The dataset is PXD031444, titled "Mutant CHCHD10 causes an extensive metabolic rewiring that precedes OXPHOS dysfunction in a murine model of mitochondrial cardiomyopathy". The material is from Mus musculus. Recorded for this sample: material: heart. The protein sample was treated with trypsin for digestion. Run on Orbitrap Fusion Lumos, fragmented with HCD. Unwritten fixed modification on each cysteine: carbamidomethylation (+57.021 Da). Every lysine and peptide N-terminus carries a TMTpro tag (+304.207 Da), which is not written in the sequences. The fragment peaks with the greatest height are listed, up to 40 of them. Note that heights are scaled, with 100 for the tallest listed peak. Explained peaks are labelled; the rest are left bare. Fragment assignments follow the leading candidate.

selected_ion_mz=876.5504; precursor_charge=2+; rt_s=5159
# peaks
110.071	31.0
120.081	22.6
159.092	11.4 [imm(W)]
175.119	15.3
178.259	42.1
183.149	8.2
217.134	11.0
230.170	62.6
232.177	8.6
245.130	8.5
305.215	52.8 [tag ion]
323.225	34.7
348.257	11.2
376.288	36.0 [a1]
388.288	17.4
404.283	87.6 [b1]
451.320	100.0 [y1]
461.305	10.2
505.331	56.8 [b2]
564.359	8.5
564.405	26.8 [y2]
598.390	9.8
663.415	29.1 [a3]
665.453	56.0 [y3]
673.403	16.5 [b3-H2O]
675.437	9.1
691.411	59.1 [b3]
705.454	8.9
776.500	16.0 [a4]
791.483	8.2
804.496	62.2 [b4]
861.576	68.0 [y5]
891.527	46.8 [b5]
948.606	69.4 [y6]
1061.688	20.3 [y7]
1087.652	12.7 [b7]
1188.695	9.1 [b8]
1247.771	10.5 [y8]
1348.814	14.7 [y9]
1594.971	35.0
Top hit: VTWISPVTLK (very high)
Error: +1.1 ppm; Share of listed intensity explained: 70%; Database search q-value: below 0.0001; Protein's organism: Mus musculus; Neutral mass: 1751.086 Da